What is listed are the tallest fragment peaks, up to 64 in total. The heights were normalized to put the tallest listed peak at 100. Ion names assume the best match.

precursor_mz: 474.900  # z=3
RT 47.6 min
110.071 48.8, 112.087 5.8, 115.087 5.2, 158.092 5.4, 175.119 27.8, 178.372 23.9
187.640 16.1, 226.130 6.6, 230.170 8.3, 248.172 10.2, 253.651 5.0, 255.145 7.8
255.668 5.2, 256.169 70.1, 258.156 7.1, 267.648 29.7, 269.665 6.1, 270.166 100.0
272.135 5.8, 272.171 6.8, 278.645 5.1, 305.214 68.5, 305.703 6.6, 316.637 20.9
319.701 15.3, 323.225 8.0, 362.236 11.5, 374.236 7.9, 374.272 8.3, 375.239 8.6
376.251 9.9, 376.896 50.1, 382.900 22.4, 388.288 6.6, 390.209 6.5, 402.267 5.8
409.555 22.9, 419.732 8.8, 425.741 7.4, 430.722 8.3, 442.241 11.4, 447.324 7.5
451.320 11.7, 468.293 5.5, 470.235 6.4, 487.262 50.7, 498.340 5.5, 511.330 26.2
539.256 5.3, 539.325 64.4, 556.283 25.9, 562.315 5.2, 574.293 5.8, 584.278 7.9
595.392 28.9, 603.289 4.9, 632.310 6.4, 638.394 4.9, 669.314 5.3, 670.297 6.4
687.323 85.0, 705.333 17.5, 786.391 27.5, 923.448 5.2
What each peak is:
175.12,y1 +R
390.21,y3 +TN
487.26,y4 +P
402.27,b1 +(tmtpro)-P
539.33,b2 +H
270.17,b2++
638.39,b3 +V
319.70,b3++
158.09,y1-NH3
272.14,y2-NH3
470.24,y4-NH3
556.28,y5-H3PO4
278.65,y5-H3PO4++
687.32,y6-H3PO4
786.39,y7-H3PO4
923.45,y8-H3PO4
419.73,b5-H3PO4++
374.27,a1
511.33,a2
442.24,precursor-H3PO4+++
110.07,H immonium
112.09,R-NH3 immonium
305.21,whole tag
Peptide: (tmtpro)-PHVMS(ph)PTNR (0.99)
Monoisotopic mass: 1421.6811 Da
Matched intensity: 54%
Bonds covered: 6 of 8
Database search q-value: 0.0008
From protein: Arginine-glutamic acid dipeptide repeats protein (Rere, Q80TZ9)
Neutral mass: 1421.678 Da
Order not fixed by the main ion series: M4-S5, T7-N8

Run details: The material is from Mus musculus. The enzyme used for digestion was trypsin. Which instrument and fragmentation? Orbitrap Fusion Lumos and HCD.